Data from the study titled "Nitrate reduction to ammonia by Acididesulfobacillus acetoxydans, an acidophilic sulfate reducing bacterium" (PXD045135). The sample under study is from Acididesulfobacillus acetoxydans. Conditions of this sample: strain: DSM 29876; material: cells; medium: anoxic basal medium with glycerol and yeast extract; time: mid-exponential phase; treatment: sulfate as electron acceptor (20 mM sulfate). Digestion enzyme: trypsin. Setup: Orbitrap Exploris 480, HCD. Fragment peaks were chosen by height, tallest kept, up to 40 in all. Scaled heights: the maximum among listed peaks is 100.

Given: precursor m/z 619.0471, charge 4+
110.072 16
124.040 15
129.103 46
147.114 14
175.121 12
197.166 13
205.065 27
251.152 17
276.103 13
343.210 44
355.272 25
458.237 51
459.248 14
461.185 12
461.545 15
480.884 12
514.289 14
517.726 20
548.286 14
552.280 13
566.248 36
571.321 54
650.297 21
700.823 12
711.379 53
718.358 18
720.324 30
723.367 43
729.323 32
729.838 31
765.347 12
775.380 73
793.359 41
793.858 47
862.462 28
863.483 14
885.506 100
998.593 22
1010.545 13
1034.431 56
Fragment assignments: H immonium 110.07 | y1 175.12 | int GM[Oxidation] 205.07 | b2 251.15 | y3 343.21 | y4 458.24 | b8 2+ 517.73 | b9 2+ 566.25 | y5 571.32 | b11 2+ 650.30 | b12 2+ 700.82 | y7-CH4SO 711.38 | y6 718.36 | b13-H2O 2+ 720.32 | b13 2+ 729.32 | y7 775.38 | b15 2+ 793.36 | b15 2+ isotope 793.86 | b8 1034.43
Putative peptide: IHDTEHWDPPATGAGIGM[Oxidation]IDAPR (0.99)
Formula: C107H161N31O35S
Monoisotopic mass: 2472.1492 Da
Matched intensity: 58%
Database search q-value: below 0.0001
Protein match: Ferredoxin hydrogenase (DEACI_0833, A0A8S0WWC6)